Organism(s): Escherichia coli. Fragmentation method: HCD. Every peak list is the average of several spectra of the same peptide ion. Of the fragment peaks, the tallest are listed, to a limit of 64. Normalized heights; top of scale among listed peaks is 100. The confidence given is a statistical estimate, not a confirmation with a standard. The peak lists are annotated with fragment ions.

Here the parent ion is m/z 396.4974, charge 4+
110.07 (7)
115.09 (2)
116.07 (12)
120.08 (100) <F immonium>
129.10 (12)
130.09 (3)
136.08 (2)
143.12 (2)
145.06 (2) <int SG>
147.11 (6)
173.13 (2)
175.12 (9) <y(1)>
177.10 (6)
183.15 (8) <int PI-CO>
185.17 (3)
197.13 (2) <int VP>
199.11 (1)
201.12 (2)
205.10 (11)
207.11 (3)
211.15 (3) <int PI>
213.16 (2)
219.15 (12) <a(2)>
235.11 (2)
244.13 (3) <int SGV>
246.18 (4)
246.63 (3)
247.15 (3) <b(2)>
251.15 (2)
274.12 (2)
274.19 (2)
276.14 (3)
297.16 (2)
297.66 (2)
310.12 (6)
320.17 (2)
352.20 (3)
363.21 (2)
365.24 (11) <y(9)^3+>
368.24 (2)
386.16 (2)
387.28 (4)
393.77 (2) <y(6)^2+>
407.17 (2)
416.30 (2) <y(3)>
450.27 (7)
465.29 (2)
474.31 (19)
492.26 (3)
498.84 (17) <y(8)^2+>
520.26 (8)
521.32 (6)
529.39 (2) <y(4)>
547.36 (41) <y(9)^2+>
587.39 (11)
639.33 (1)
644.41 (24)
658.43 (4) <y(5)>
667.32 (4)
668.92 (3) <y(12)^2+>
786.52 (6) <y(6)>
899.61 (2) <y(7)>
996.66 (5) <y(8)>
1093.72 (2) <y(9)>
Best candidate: VFSGVPPIKELLKR
Match confidence: high, 99%
Other possibilities: n/a
Formula: C75H127N19O18
Calculated monoisotopic mass: 1581.9606 Da
Intensity explained: 54%
Bonds covered: 9 of 13
Species: Escherichia coli
Order not fixed by the main ion series: V1-F2, S3-V5, L12-K13